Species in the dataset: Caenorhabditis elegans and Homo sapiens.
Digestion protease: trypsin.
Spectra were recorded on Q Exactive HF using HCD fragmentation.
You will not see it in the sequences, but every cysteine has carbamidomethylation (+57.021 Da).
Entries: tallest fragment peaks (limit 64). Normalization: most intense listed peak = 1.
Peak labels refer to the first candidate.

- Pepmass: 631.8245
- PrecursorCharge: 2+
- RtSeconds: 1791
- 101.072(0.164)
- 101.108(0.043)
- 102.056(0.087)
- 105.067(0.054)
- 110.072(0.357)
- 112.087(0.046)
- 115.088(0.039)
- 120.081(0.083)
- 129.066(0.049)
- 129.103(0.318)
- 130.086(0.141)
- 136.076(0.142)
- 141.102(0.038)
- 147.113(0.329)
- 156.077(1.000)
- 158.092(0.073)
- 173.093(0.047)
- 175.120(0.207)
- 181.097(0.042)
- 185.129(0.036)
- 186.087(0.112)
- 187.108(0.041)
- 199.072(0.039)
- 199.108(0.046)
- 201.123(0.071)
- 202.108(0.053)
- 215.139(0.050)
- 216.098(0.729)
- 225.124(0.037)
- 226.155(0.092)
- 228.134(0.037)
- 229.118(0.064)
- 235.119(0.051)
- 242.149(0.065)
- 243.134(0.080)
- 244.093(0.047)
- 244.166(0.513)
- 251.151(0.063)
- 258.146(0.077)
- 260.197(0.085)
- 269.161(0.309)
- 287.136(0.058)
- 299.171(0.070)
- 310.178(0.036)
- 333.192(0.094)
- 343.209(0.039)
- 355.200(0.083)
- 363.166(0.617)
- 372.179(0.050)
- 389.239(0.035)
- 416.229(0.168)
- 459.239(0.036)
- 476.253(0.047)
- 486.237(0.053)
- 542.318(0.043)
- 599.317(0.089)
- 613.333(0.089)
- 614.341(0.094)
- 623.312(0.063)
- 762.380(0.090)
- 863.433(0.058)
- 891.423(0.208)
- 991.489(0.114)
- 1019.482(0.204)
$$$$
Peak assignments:
* 147.113 = y1+
* 244.166 = y2+
* 599.317 = b5+
* 762.380 = b6+
* 891.423 = b7+
* 1019.482 = b8+
* 129.103 = y1-H2O+
* 130.086 = y1-NH3+
* 226.155 = y2-H2O+
* 355.200 = y3-NH3+
* 863.433 = a7+
* 991.489 = a8+
* 623.312 = precursor-NH3++
* 101.072 = imm(Q)
* 101.108 = imm(K)
* 102.056 = imm(E)
* 112.087 = imm(R-NH3)
* 136.076 = imm(Y)
Top candidate: REAELYEQPK, probability 0.99
Modified residues: none
Calculated monoisotopic mass: 1261.6303 Da
Error: +3.3 ppm
Matched intensity: 33%
Backbone bonds with an ion: 5 of 9
Source protein: RNA polymerase II-associated factor 1 homolog (pafo-1, P90783)
Order not fixed by the main ion series: R1-L5